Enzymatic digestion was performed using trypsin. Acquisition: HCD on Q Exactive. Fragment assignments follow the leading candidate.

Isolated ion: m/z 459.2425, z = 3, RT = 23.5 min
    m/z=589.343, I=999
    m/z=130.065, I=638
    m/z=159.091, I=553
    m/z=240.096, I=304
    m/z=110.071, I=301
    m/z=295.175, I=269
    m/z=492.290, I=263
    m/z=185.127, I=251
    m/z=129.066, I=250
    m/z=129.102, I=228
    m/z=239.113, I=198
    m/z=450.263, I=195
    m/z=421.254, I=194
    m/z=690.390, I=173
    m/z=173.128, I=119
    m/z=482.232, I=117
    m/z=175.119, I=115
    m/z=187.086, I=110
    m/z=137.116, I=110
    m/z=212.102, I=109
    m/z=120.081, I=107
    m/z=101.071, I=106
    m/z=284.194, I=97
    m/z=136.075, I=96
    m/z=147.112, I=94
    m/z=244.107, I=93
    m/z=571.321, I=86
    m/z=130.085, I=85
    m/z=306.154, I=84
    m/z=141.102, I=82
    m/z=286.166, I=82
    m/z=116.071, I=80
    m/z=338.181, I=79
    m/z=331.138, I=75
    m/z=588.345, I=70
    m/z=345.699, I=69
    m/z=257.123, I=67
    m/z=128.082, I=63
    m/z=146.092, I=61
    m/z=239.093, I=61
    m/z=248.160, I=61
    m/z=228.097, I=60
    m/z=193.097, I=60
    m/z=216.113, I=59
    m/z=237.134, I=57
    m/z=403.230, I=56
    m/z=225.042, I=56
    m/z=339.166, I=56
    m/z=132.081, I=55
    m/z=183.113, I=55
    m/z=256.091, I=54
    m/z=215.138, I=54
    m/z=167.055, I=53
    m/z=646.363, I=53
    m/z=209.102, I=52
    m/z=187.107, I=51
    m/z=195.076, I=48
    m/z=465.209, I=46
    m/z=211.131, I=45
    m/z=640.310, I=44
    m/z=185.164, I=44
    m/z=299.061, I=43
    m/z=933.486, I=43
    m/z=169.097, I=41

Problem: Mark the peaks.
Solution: 589.34 (y5) | 159.09 (immonium W) | 240.10 (b2-NH3) | 110.07 (immonium H) | 295.18 (y5^2) | 492.29 (y4) | 185.13 (y1) | 239.11 (b2-H2O) | 421.25 (y3) | 690.39 (y6) | 482.23 (b5-H2O) | 101.07 (a1) | 284.19 (y2) | 244.11 (int(GW)) | 306.15 (int(PAH)) | 141.10 (int(PA-CO)) | 338.18 (b3-H2O) | 331.14 (int(SGW)) | 345.70 (y6^2) | 257.12 (b2) | 216.11 (int(GW-CO)) | 237.13 (int(HV)) | 339.17 (b3-NH3) | 209.10 (int(AH)) | 187.11 (int(VS)) | 211.13 (y3^2) | 933.49 (y8) | 169.10 (int(PA))

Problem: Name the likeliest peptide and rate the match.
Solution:
1) QQVSGWTPAHVR(+10.01) (prob. 0.99)

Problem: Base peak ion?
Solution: Ion: y5. m/z: 589.343. Corresponds to the last 5 residues (PAHVR), charge 1+.